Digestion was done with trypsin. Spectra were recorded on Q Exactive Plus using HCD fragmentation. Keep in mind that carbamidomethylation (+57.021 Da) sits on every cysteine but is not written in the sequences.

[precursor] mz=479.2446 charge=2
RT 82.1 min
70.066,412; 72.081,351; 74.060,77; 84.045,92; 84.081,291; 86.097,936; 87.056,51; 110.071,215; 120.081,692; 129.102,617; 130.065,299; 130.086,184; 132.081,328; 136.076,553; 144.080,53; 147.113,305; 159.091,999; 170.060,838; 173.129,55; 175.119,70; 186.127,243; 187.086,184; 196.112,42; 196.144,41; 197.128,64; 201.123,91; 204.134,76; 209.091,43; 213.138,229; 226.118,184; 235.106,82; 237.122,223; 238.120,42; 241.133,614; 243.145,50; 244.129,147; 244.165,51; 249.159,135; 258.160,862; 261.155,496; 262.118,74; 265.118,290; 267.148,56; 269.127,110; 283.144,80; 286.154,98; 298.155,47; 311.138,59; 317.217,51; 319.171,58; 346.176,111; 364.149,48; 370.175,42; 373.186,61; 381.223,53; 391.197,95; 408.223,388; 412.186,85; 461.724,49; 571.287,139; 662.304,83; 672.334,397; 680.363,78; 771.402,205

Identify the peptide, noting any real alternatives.
WVTYFNK
P(correct): 99%

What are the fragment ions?
147.113 y1, 261.155 y2, 408.223 y3, 571.287 y4, 672.334 y5, 771.402 y6, 286.154 b2, 129.102 y1-H2O, 130.086 y1-NH3, 243.145 y2-H2O, 244.129 y2-NH3, 391.197 y3-NH3, 258.160 a2, 173.129 int VT-CO, 201.123 int VT, 237.122 int TY-CO, 262.118 int FN, 265.118 int TY, 283.144 int YF-CO, 311.138 int YF, 412.186 int TYF, 72.081 immonium V, 74.060 immonium T, 84.081 immonium K-NH3, 87.056 immonium N, 120.081 immonium F, 136.076 immonium Y, 159.091 immonium W

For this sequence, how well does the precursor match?
m/z calculated: 479.2451. Resulting error: -1.0 ppm.

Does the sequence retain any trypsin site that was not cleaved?
It has none.

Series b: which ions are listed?
b2.